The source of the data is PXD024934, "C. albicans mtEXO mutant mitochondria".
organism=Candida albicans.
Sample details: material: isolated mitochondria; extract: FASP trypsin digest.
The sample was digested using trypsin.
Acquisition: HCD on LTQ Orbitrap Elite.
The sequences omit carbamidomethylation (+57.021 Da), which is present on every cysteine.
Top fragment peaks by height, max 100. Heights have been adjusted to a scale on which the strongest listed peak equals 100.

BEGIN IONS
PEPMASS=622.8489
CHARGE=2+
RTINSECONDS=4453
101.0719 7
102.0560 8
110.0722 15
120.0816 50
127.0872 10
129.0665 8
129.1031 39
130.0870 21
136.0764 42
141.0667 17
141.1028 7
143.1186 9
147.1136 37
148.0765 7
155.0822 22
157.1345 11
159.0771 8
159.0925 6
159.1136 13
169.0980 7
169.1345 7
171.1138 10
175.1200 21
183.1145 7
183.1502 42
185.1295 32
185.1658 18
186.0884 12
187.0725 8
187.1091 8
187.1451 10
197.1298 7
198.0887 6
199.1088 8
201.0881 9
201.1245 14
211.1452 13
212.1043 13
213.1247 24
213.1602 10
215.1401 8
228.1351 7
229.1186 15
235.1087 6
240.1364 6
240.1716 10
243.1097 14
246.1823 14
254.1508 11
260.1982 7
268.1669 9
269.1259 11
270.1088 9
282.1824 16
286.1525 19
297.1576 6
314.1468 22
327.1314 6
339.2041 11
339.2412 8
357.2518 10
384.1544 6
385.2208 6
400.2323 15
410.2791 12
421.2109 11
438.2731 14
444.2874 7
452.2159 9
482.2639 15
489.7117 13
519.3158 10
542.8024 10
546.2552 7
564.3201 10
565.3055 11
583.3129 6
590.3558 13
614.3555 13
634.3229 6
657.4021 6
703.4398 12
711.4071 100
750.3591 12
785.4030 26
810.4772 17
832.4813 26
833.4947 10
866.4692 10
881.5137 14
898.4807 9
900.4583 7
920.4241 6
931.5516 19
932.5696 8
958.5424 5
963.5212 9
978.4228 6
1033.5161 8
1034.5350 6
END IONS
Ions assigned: 147.11 -> y1 | 246.18 -> y2 | 519.32 -> y5 | 590.36 -> y6 | 703.44 -> y7 | 832.48 -> y8 | 931.55 -> y9 | 186.09 -> b3 | 243.11 -> b4 | 314.15 -> b5 | 129.10 -> y1-H2O | 130.09 -> y1-NH3 | 286.15 -> a5 | 102.06 -> imm. E
Suggested sequence: GGAGAVELASSVVK, 99%
Mods: none
Elemental formula: C53H93N15O19
Monoisotopic mass: 1243.6772 Da
Error: +4.8 ppm
Bond coverage: 9 of 13
Protein match: Mis12p (MIS12, A0A1D8PRL4)
Species: Candida albicans